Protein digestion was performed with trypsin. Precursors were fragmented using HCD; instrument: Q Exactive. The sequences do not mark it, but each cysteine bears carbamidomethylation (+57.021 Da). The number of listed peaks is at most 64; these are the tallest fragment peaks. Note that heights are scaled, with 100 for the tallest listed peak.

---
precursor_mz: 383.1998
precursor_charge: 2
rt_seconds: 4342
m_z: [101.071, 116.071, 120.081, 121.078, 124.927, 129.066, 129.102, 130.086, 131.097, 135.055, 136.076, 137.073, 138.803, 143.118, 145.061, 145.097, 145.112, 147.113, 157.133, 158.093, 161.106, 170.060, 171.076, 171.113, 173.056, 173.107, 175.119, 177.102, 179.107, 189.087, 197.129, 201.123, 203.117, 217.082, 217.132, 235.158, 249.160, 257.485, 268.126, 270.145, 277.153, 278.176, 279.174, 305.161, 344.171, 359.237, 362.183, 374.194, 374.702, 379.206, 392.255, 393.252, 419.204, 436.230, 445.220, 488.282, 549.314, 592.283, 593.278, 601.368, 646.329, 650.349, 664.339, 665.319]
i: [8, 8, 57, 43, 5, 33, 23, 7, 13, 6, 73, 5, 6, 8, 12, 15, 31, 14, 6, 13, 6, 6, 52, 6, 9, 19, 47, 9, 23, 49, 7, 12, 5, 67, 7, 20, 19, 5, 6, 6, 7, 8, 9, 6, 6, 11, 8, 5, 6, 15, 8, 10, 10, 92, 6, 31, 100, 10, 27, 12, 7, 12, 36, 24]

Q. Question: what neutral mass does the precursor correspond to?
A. 764.385 Da [(m/z − 1.00728) × 2].

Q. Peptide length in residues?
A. It has 7 residues.

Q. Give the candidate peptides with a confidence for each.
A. TDLGGFR
ID confidence: 99%
Other possibilities: none found

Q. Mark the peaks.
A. 120.08 imm F, 143.12 LG-CO internal, 158.09 y1-NH3, 171.11 LG internal, 175.12 y1, 189.09 a2, 217.08 b2, 305.16 y2-NH3, 362.18 y3-NH3, 374.19 p-H2O++, 379.21 y3, 419.20 y4-NH3, 436.23 y4, 549.31 y5, 646.33 y6-H2O, 664.34 y6

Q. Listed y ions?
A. y1, y3, y4, y5 and y6.

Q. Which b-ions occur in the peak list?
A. b2.